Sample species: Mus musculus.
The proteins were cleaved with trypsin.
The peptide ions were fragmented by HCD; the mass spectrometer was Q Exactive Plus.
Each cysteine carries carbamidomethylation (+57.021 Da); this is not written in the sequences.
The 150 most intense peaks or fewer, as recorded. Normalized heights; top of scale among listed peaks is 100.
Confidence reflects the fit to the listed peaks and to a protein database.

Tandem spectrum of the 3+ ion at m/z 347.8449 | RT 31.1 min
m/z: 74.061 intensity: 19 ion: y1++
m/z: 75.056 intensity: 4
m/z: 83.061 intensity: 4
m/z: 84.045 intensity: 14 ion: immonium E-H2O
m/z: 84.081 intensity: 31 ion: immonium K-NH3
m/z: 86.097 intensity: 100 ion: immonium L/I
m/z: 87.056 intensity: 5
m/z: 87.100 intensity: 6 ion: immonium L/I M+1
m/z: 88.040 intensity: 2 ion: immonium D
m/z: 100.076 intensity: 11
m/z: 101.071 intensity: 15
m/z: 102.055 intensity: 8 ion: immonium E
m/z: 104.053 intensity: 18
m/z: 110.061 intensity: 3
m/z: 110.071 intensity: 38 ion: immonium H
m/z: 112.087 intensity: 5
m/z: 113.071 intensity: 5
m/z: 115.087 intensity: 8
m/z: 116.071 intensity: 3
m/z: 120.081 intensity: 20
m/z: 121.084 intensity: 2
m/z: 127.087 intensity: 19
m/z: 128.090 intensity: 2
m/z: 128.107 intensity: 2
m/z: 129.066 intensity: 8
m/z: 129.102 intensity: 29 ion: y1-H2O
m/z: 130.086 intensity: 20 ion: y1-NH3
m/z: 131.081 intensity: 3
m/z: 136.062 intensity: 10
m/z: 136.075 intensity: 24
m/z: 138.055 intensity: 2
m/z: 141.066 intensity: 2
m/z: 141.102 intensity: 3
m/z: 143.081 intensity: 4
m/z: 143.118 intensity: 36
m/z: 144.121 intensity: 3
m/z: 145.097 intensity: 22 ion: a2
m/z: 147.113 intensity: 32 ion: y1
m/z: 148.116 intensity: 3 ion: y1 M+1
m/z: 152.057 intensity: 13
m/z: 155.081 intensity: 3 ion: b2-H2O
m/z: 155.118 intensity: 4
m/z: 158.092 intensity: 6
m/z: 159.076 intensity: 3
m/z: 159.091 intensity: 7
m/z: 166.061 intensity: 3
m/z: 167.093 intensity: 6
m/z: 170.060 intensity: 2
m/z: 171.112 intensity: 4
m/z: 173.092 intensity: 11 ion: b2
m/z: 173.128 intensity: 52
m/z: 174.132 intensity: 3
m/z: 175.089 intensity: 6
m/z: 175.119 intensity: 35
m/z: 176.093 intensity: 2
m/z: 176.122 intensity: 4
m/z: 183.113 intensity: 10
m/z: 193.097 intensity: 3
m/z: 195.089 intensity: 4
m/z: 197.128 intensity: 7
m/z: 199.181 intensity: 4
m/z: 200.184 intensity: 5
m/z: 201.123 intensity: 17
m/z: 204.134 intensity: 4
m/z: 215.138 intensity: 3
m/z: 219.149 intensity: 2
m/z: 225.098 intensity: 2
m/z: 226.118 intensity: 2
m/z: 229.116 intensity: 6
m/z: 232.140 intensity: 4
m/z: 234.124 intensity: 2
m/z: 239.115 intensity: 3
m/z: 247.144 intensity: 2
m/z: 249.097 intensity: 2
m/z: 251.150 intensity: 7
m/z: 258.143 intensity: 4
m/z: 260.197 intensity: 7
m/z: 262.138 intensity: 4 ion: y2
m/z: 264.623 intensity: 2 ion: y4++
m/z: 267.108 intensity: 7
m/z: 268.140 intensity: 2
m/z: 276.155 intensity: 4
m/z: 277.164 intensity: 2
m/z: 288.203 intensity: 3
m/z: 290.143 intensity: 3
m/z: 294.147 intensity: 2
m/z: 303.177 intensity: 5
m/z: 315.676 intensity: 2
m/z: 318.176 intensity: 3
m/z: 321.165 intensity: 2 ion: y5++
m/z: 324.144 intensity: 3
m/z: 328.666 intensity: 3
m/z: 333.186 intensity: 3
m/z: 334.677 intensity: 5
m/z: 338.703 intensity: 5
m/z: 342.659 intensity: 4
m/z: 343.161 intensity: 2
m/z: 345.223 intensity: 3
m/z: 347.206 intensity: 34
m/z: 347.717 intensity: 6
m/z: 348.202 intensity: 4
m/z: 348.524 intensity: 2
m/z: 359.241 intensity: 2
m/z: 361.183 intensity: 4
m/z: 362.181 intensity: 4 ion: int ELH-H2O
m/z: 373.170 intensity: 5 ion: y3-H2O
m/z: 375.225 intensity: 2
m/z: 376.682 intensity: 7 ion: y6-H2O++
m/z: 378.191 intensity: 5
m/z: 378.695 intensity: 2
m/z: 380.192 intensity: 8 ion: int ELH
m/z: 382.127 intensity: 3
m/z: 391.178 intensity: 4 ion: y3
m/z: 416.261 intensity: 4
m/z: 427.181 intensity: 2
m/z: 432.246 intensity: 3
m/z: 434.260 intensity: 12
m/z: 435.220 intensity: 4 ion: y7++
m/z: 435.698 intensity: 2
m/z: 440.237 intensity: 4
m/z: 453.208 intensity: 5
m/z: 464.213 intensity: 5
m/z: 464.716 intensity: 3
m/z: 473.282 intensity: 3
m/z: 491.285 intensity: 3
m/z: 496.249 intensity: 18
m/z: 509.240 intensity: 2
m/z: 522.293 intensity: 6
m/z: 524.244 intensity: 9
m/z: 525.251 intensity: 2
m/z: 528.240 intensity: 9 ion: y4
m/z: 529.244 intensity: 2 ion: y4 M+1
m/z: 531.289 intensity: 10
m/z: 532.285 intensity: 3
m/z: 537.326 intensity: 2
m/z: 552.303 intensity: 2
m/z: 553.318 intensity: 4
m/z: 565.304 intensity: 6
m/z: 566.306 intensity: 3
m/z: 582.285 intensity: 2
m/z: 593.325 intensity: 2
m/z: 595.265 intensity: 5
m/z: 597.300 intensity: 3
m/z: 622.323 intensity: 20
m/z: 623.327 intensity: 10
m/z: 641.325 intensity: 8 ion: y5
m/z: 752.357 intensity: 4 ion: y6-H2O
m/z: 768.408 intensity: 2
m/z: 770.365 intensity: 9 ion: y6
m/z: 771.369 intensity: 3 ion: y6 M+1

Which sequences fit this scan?
ATVELHEDK
Confidence: 99%
Also possible: -

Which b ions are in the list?
b2.